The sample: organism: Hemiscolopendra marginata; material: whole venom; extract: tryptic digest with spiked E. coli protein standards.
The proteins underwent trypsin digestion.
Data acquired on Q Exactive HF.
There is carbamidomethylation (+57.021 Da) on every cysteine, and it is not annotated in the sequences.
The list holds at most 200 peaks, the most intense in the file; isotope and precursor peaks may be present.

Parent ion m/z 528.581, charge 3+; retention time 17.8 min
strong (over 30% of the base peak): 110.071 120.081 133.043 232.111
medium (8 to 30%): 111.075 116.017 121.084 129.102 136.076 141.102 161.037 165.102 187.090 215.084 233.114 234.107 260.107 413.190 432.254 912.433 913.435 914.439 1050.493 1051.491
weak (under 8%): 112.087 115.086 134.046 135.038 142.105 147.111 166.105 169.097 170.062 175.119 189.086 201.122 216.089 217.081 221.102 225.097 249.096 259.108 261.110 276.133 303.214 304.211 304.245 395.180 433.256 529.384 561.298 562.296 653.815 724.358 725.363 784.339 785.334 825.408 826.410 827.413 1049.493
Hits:
#1 CVFQHSTYEERK - 99%
Molecular formula: C68H102N20O22S
Calculated monoisotopic mass: 1582.7198 Da
Share of listed intensity explained: 68%
Cleavages seen: 9 of 11
Observed mass: 1582.721 Da
Residues the ladder does not order: C1-V2, F3-Q4
Assignments: 147.111 is y1; 303.214 is y2; 432.254 is y3; 561.298 is y4; 724.358 is y5; 825.408 is y6; 912.433 is y7; 1049.493 is y8; 260.107 is b2; 129.102 is y1-H2O; 653.815 is y10-H2O^2+; 133.043 is a1; 232.111 is a2; 189.086 is int(ST); 225.097 is int(HS); 276.133 is int(FQ); 413.190 is int(FQH); 110.071 is imm(H); 112.087 is imm(R-NH3); 120.081 is imm(F); 136.076 is imm(Y); 111.075 is imm(H) isotope; 121.084 is imm(F) isotope; 134.046 is a1 isotope; 233.114 is a2 isotope; 261.110 is b2 isotope; 433.256 is y3 isotope; 562.296 is y4 isotope